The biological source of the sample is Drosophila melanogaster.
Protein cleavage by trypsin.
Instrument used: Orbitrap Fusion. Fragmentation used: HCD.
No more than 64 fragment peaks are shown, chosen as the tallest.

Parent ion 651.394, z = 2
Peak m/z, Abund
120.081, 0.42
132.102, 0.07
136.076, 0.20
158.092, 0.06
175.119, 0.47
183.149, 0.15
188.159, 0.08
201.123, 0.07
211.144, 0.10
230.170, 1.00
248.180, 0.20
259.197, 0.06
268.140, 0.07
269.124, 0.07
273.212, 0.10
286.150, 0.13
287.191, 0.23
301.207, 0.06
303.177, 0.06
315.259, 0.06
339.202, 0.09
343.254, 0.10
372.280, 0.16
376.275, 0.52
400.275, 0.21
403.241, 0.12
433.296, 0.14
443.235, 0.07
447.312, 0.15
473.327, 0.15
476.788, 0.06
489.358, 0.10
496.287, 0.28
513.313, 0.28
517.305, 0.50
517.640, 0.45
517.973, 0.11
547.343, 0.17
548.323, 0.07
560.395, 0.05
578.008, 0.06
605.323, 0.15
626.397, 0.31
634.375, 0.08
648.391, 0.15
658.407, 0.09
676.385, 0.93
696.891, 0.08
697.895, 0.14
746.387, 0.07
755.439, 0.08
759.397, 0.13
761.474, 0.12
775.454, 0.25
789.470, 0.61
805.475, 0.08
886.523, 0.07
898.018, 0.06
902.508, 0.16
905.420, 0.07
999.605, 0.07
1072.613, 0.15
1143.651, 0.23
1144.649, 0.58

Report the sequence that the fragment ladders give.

The precursor ion at m/z 651.394 carries charge 2+, so its neutral mass is 1300.773 Da.

Here is the y series, read from the C-terminus and starting from water plus a proton (19.018):
y1 175.119: +156.101 = R
y2 303.177: +128.058 = Q
y4 513.313: +210.136 = perhaps L/I + P (order unknown)
y5 626.397: +113.084 = L/I
y6 755.439: +129.042 = E
y7 902.508: +147.069 = F
Gap from the last y ion to MH+: 399.27 = perhaps A + V, or G + L/I, after taking off the terminal +229.16 (order unknown)

Start at 1.007 (a proton) and follow the b series from the N-terminus:
b1 287.191: +286.184 = G with the terminal +229.16
b2 400.275: +113.084 = L/I
b3 547.343: +147.068 = F
b4 676.385: +129.042 = E
b5 789.470: +113.085 = L/I
b6 886.523: +97.053 = P
b7 999.605: +113.082 = L/I
MH+ minus water minus the last b ion: 284.17 = perhaps Q + R (order unknown)

matched_peptide = (+229.16)-GIFEIPLQR; calculated_mass = 1300.771 Da. Note that the steps do not separate L from I.

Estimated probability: 99%
Labelled peaks:
tag ion 230.170
b4 676.385
b5 789.470
y1 175.119
immonium F 120.081
y5 626.397
y4-NH3 496.287
y4 513.313
b1 287.191
b2 400.275
b3 547.343
a2 372.280
y7 902.508
a4 648.391
y2-NH3 286.150
a5 761.474
int PLQ 339.202
y6 755.439
b7 999.605
b6 886.523
y1-NH3 158.092
y2 303.177
a1 259.197